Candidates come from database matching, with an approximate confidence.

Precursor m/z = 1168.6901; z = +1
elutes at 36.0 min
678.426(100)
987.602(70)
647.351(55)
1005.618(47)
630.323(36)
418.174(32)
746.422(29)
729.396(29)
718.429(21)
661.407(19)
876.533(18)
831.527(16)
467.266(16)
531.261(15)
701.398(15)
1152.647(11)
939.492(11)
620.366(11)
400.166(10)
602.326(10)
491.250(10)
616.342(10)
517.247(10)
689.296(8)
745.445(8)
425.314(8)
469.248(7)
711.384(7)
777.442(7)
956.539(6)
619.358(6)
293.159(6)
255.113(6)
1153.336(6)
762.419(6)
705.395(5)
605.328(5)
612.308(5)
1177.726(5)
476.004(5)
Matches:
#1 VLYDRVLKY (confidence 99%)
Modified residues: none | Calculated monoisotopic mass: 1167.6652 Da | Mass error: +15.1 ppm | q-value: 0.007 | Taxon: Homo sapiens | Measured neutral mass: 1167.683 Da | Order taken from the database: V1-D4, L7-K8
Peak labels:
678.426(100) [y5]
987.602(70) [b8]
647.351(55) [b5]
1005.618(47) [?]
630.323(36) [b5-NH3]
418.174(32) [?]
746.422(29) [b6]
729.396(29) [b6-NH3]
718.429(21) [a6]
661.407(19) [y5-NH3]
876.533(18) [?]
831.527(16) [?]
467.266(16) [?]
531.261(15) [?]
701.398(15) [?]
1152.647(11) [?]
939.492(11) [y7-NH3]
620.366(11) [?]
400.166(10) [?]
602.326(10) [?]
491.250(10) [b4]
616.342(10) [?]
517.247(10) [?]
689.296(8) [?]
745.445(8) [?]
425.314(8) [?]
469.248(7) [?]
711.384(7) [?]
777.442(7) [?]
956.539(6) [?]
619.358(6) [a5]
293.159(6) [?]
255.113(6) [?]
1153.336(6) [?]
762.419(6) [?]
705.395(5) [?]
605.328(5) [?]
612.308(5) [?]
1177.726(5) [?]
476.004(5) [?]

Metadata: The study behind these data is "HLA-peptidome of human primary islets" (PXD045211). This one is from Homo sapiens. Conditions of this sample: material: pancreatic islets; clinical group: non-diabetic donor; treatment: none (untreated); extract: HLA class I-bound peptides (W6/32 immunoprecipitation). There was no protease digestion in this experiment. Analysis was carried out on timsTOF SCP.